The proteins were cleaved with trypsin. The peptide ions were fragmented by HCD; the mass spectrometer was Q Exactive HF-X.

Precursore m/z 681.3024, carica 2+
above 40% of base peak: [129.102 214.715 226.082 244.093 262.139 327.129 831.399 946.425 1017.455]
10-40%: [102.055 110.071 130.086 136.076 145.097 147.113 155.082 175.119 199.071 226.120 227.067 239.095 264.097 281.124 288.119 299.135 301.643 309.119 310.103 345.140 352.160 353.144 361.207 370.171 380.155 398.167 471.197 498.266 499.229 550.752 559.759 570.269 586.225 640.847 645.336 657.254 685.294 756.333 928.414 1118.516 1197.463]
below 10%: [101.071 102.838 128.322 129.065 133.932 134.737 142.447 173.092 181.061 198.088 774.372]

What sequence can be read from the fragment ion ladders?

The neutral mass of the precursor (m/z 681.3024, 2+) is 1360.590 Da.

Take water plus a proton (19.018) as the start and read the y series from the C-terminus:
y1 147.113: +128.095 = K
y2 262.139: +115.026 = D
y3 361.207: +99.068 = V
y4 498.266: +137.059 = H
y5 645.336: +147.070 = F
y6 774.372: +129.036 = E
y7 831.399: +57.027 = G
y8 946.425: +115.026 = D
y9 1017.455: +71.030 = A
y10 1118.516: +101.061 = T
MH+ minus the last y ion: 243.08 = a gap that could be D + Q, or E + N, or G + W

Here is the b series, read from the N-terminus and starting from a proton (1.007):
b2 244.093: +243.086 = a gap that could be D + Q, or E + N, or G + W
b3 345.140: +101.047 = T

Result: [243.086]TADGEFHVDK, incomplete where a mass is shown.

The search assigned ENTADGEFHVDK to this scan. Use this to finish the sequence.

243.086 = EN (calculated 243.086)
Calculated mass 1360.590 Da; observed 1360.590 Da.

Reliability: confident
Peak assignments:
  147.113 y1 +K
  262.139 y2 +D
  361.207 y3 +V
  498.266 y4 +H
  645.336 y5 +F
  774.372 y6 +E
  831.399 y7 +G
  946.425 y8 +D
  1017.455 y9 +A
  1118.516 y10 +T
  559.759 y10^2
  244.093 b2 +EN
  345.140 b3 +T
  129.102 y1-H2O
  130.086 y1-NH3
  928.414 y8-H2O
  550.752 y10-H2O^2
  226.082 b2-H2O
  227.067 b2-NH3
  327.129 b3-H2O
  398.167 b4-H2O
  102.055 a1
  145.097 internal-TA-CO
  155.082 internal-TA-H2O
  173.092 internal-TA
  288.119 internal-TAD
  352.160 internal-HVD
  471.197 internal-GEFH
  499.229 internal-FHVD
  110.071 H immonium